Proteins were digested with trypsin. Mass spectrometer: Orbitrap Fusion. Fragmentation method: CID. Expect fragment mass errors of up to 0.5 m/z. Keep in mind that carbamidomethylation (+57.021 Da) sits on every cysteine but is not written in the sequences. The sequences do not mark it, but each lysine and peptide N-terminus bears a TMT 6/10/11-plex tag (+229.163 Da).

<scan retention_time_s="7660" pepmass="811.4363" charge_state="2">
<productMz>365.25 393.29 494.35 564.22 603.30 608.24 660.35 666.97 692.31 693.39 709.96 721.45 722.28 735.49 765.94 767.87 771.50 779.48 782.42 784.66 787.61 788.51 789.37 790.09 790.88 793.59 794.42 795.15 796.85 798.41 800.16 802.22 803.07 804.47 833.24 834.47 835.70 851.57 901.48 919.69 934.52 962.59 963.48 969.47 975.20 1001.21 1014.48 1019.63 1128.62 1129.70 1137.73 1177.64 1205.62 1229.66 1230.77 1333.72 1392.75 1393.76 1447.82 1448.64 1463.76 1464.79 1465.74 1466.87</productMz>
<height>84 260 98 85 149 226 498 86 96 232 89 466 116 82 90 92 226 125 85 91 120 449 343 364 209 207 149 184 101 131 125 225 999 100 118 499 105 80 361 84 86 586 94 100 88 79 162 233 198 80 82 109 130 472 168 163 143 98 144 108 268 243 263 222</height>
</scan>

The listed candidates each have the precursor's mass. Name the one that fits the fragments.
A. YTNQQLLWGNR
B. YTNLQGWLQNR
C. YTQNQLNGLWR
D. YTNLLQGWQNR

Choose D, YTNLLQGWQNR. Matched b and y ions by option: 8 for A, 11 for B, 5 for C and 17 for D.

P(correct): 99%
Fragment annotation: {"962.59": "b6", "834.47": "b5", "660.35": "y5", "1229.66": "y10", "721.45": "b4", "788.51": "y6", "901.48": "y7", "393.29": "b1", "1019.63": "b7", "693.39": "a4", "608.24": "b3", "1128.62": "y9", "1230.77": "y10+i", "1333.72": "b9", "1014.48": "y8", "603.30": "y4", "1447.82": "b10", "1205.62": "b8", "722.28": "b4+i", "1177.64": "a8", "1448.64": "b10+i", "494.35": "b2", "963.48": "b6+i", "365.25": "a1", "1129.70": "y9+i"}